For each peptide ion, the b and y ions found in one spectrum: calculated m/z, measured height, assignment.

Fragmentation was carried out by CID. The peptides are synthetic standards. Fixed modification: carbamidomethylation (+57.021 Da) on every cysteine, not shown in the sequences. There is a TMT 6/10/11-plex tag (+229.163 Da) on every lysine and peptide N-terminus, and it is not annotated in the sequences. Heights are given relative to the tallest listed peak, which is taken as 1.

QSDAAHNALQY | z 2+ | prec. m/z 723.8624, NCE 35
(310.140 0.050) y2+
(358.229 0.010) b1+
(420.214 0.090) b6++
(423.224 0.020) y3+
(477.236 0.360) b7++
(494.261 0.010) y4+
(512.754 0.920) b8++
(560.288 0.200) b3+
(569.296 0.650) b9++
(608.304 0.030) y5+
(631.325 0.050) b4+
(633.325 1.000) b10++
(702.362 0.190) b5+
(745.363 0.050) y6+
(816.400 0.020) y7+
(839.421 0.160) b6+
(887.437 0.070) y8+
(953.464 0.070) b7+
(1002.464 0.010) y9+
(1024.501 0.100) b8+
(1137.585 0.170) b9+

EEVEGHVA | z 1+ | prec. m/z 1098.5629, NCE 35
(359.213 0.020) b1+
(488.255 0.130) b2+
(512.246 0.010) y5+
(587.324 0.130) b3+
(716.366 0.310) b4+
(740.357 0.050) y7+
(773.388 0.220) b5+
(910.447 0.920) b6+
(1009.515 1.000) b7+

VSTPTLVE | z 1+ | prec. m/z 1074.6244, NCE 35
(329.239 0.040) b1+
(416.271 0.070) b2+
(517.318 0.270) b3+
(558.313 0.050) y5+
(659.361 0.010) y6+
(715.419 0.160) b5+
(828.503 0.570) b6+
(927.571 1.000) b7+

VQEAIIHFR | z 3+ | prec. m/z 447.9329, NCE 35
(175.119 0.050) y1+
(230.127 0.230) y3++
(286.669 0.380) y4++
(322.187 0.270) y2+
(329.239 0.260) b1+
(343.211 0.190) y5++
(378.729 0.340) y6++
(457.297 0.120) b2+
(459.246 0.820) y3+
(510.806 0.130) b7++
(572.330 1.000) y4+
(584.340 0.030) b8++
(586.340 0.590) b3+
(657.377 0.800) b4+
(685.414 0.290) y5+
(756.452 0.040) y6+
(770.461 0.450) b5+
(883.545 0.090) b6+
(885.494 0.010) y7+

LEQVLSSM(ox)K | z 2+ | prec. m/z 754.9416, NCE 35
(472.297 0.667) b2+
(600.355 0.667) b3+
(697.375 0.333) y4+
(699.424 1.000) b4+
(810.459 0.667) y5+
(812.508 0.667) b5+

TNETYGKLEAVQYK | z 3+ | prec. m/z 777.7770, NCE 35
(331.218 0.065) b1+
(376.276 0.500) y1+
(445.261 0.065) b2+
(539.339 0.370) y2+
(540.319 0.087) y7++
(574.303 0.196) b3+
(626.851 0.391) b7++
(667.398 0.326) y3+
(675.351 0.152) b4+
(683.393 0.457) b8++
(718.948 0.130) y8++
(747.458 1.000) y9++
(766.466 0.304) y4+
(783.432 0.326) b10++
(828.990 0.217) y10++
(832.967 0.696) b11++
(837.503 0.435) y5+
(838.414 0.174) b5+
(879.514 0.391) y11++
(895.436 0.130) b6+
(896.996 0.326) b12++
(944.035 0.109) y12++
(966.546 0.478) y6+
(978.528 0.348) b13++
(1001.057 0.239) y13++
(1079.630 0.435) y7+
(1252.694 0.043) b7+
(1494.820 0.043) b9+
(1664.926 0.043) b11+

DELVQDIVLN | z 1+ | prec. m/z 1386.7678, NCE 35
(474.240 0.050) b2+
(587.324 0.080) b3+
(686.392 0.140) b4+
(814.451 0.110) b5+
(929.478 0.660) b6+
(1042.562 0.590) b7+
(1141.630 1.000) b8+
(1254.714 0.910) b9+

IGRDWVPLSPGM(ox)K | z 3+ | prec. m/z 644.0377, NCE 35
(336.206 0.286) b4++
(339.196 0.286) y4++
(376.276 0.143) y1+
(382.712 0.143) y5++
(478.779 0.571) b6++
(487.781 0.143) y7++
(527.306 0.143) b7++
(583.848 0.286) b8++
(627.364 1.000) b9++
(677.385 0.428) y4+
(764.417 0.143) y5+
(956.552 0.286) b6+
(974.554 0.143) y7+
(1253.720 0.143) b9+

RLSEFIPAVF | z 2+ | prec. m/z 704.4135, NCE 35
(265.155 0.040) y2+
(386.271 0.010) b1+
(431.753 0.070) b5++
(433.245 0.110) y4+
(488.295 0.150) b6++
(499.355 0.030) b2+
(536.821 0.140) b7++
(546.329 0.010) y5+
(572.340 0.770) b8++
(586.387 0.020) b3+
(621.874 1.000) b9++
(715.430 0.090) b4+
(862.498 0.070) b5+
(975.582 0.410) b6+
(1143.672 0.110) b8+
(1242.741 0.020) b9+

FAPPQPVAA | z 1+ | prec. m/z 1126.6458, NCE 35
(357.213 0.020) y4+
(377.239 0.040) b1+
(448.276 0.150) b2+
(545.328 0.040) b3+
(582.325 0.040) y6+
(679.377 1.000) y7+
(750.414 0.140) y8+
(770.440 0.400) b5+
(867.493 0.010) b6+
(966.561 0.230) b7+
(1037.598 0.300) b8+

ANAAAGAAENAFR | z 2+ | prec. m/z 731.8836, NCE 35
(301.207 0.286) b1+
(322.187 0.071) y2+
(389.696 0.036) y7++
(393.224 0.214) y3+
(415.250 0.536) b2+
(418.206 0.036) y8++
(453.725 0.018) y9++
(486.287 0.607) b3+
(489.244 0.089) y10++
(507.267 0.929) y4+
(524.762 0.018) y11++
(557.324 0.982) b4+
(581.784 0.089) y12++
(628.362 0.857) b5+
(636.310 0.250) y5+
(685.383 0.589) b6+
(707.347 0.303) y6+
(756.420 0.750) b7+
(778.384 0.196) y7+
(827.457 0.643) b8+
(835.406 0.714) y8+
(906.443 1.000) y9+
(956.500 0.982) b9+
(977.480 0.786) y10+
(1048.517 0.536) y11+
(1070.543 0.303) b10+
(1141.580 0.357) b11+
(1162.560 0.821) y12+
(1288.648 0.482) b12+